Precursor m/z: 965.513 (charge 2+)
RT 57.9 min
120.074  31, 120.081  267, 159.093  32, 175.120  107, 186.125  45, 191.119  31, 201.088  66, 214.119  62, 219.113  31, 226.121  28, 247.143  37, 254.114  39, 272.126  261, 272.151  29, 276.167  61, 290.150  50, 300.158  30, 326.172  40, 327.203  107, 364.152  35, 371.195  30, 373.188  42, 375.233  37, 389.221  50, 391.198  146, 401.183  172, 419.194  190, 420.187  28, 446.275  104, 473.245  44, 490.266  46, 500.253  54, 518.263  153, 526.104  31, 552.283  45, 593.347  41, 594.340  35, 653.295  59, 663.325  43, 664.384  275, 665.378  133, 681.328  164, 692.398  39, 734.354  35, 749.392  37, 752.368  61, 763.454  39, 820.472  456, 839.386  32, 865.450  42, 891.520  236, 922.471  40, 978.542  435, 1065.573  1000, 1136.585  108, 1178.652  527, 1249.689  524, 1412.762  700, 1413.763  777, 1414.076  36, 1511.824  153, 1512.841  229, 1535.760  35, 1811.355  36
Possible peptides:
1. EAAFVYAISSAGVAFAVTR [99%]
Modifications: none
Molecular formula: C89H136N22O26
Theoretical neutral mass: 1928.9996 Da
Intensity explained: 83%
Species: Homo sapiens
Measured neutral mass: 1929.011 Da
Order not fixed by the main ion series: E1-A2
Fragment assignments:
120.074  31 <?>, 120.081  267 <immonium F>, 159.093  32 <?>, 175.120  107 <y1>, 186.125  45 <?>, 191.119  31 <int AF-CO>, 201.088  66 <b2>, 214.119  62 <?>, 219.113  31 <int AF>, 226.121  28 <?>, 247.143  37 <?>, 254.114  39 <b3-H2O>, 272.126  261 <b3>, 272.151  29 <?>, 276.167  61 <y2>, 290.150  50 <int AAF>, 300.158  30 <?>, 326.172  40 <?>, 327.203  107 <?>, 364.152  35 <?>, 371.195  30 <?>, 373.188  42 <?>, 375.233  37 <y3>, 389.221  50 <int AAFV>, 391.198  146 <a4>, 401.183  172 <b4-H2O>, 419.194  190 <b4>, 420.187  28 <?>, 446.275  104 <y4>, 473.245  44 <?>, 490.266  46 <a5>, 500.253  54 <b5-H2O>, 518.263  153 <b5>, 526.104  31 <?>, 552.283  45 <?>, 593.347  41 <y5>, 594.340  35 <?>, 653.295  59 <?>, 663.325  43 <b6-H2O>, 664.384  275 <y6>, 665.378  133 <?>, 681.328  164 <b6>, 692.398  39 <?>, 734.354  35 <b7-H2O>, 749.392  37 <?>, 752.368  61 <b7>, 763.454  39 <y7>, 820.472  456 <y8>, 839.386  32 <?>, 865.450  42 <b8>, 891.520  236 <y9>, 922.471  40 <?>, 978.542  435 <y10>, 1065.573  1000 <y11>, 1136.585  108 <?>, 1178.652  527 <y12>, 1249.689  524 <y13>, 1412.762  700 <y14>, 1413.763  777 <y14 M+1>, 1414.076  36 <?>, 1511.824  153 <y15>, 1512.841  229 <?>, 1535.760  35 <?>, 1811.355  36 <?>

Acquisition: Biological source: Homo sapiens. Digestion enzyme: trypsin. Fragment ions were generated by HCD.